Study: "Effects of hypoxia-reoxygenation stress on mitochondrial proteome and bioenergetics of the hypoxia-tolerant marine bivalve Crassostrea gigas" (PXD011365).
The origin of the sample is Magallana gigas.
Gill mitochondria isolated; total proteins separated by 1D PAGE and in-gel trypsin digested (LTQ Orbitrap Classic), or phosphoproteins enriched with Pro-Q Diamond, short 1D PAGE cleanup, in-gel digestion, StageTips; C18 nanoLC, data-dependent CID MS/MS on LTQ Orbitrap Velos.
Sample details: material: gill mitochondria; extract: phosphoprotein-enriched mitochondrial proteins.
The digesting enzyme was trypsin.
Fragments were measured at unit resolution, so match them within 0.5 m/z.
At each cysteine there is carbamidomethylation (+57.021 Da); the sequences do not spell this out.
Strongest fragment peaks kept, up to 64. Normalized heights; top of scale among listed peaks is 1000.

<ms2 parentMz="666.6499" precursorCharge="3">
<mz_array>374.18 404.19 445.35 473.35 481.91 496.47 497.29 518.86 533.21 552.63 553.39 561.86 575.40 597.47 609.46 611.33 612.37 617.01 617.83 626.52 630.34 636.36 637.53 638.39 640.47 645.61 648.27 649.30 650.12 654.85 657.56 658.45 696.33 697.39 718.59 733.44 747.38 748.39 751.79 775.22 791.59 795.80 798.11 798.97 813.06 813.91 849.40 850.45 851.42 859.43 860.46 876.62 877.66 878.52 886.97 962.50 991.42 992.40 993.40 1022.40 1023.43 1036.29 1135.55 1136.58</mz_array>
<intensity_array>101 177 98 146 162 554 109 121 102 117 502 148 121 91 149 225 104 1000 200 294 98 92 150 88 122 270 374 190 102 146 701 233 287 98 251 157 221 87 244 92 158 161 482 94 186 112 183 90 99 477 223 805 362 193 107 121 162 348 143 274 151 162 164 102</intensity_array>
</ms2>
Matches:
- NSHLVNALLCEVDECPK, probability 0.99
Molecular formula: C83H136N24O29S2
Calculated monoisotopic mass: 1996.9346 Da
Backbone bonds with an ion: 7 of 16
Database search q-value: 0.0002
Precursor neutral mass: 1996.928 Da
Residues the ladder does not order: N1-L8, C15-K17
Marked peaks: 404.19 -> y_3, 481.91 -> b_9(2+), 518.86 -> y_8(2+), 533.21 -> y_4, 561.86 -> b_10(2+), 575.40 -> y_9(2+), 626.52 -> b_11(2+), 648.27 -> y_5, 649.30 -> y_5+i, 733.44 -> b_13(2+), 747.38 -> y_6, 748.39 -> y_6+i, 798.11 -> b_14(2+), 849.40 -> b_8, 850.45 -> b_8+i, 876.62 -> y_7, 877.66 -> y_7+i, 962.50 -> b_9, 1036.29 -> y_8